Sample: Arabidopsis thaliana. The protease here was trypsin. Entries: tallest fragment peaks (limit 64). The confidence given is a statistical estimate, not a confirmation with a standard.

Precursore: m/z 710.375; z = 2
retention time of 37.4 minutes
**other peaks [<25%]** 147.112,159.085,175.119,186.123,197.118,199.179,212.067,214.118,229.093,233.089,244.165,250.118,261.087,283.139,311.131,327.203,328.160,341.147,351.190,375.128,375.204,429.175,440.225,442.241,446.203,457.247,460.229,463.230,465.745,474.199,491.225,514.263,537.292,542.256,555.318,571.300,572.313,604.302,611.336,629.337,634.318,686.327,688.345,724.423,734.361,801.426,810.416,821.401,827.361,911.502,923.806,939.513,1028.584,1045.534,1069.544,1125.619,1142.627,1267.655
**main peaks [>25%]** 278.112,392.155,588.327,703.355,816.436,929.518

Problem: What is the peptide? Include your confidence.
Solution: YNNVLLDGRPMK - 0.99

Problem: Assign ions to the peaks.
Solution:
y8+ 929.518
y7+ 816.436
b2+ 278.112
y5+ 588.327
y6+ 703.355
b3+ 392.155
y10+ 1142.627
y9+ 1028.584
a4+ 463.230
b4+ 491.225
b2-NH3+ 261.087
internal NN 229.093
internal NNV 328.160
y3+ 375.204
internal NV-CO 186.123
b3-NH3+ 375.128
y8-H2O+ 911.502
internal NV 214.118
y5-NH3+ 571.300
b5+ 604.302
a2+ 250.118
b9+ 1045.534
b4-NH3+ 474.199
y1+ 147.112
internal LDGR 442.241
y6-NH3+ 686.327
b9-H2O++ 514.263
internal NVL 327.203